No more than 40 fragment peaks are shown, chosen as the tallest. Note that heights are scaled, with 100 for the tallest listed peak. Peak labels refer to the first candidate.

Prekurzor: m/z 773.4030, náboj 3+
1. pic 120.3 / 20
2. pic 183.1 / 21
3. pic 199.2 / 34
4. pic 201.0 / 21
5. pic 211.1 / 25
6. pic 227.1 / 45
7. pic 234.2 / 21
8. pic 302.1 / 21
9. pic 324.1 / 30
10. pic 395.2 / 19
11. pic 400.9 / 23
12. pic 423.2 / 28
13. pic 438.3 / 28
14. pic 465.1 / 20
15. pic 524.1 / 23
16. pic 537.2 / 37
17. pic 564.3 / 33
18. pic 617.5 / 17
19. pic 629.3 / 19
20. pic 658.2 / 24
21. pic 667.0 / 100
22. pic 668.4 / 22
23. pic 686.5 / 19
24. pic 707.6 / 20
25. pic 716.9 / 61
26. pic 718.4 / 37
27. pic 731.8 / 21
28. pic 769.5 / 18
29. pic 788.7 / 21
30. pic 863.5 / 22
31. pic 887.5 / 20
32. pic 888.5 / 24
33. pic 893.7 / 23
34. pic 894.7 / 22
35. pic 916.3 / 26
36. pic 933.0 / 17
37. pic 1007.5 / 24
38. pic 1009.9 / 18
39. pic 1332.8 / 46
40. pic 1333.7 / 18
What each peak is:
120.3 imm(F)
234.2 y2
438.3 y4
465.1 b4
537.2 y5
564.3 b5
667.0 y13 2+
707.6 y7
887.5 b8
893.7 y9
1007.5 y10
1332.8 y13
1333.7 y13 isotope
Best match: YDADVPLIVPEVNADAVVGFSK
How sure: 90%
Modified residues: none
Bond coverage: 10 of 21
Residues whose order the peaks leave open: Y1-D4, P6-I8, P10-V12, A14-D15, A16-V17, G19-F20, S21-K22

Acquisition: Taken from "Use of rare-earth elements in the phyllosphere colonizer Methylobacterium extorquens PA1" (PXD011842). Species sampled: Methylorubrum extorquens PA1. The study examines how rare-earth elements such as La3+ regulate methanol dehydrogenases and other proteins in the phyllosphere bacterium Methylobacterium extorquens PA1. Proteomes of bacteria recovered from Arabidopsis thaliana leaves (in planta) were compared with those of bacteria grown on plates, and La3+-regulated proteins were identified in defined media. The sample: strain: PA1; material: bacterial cells. Digested with trypsin. Measured on Orbitrap Fusion (HCD). Low-resolution MS/MS; allow 0.5 m/z on fragment masses.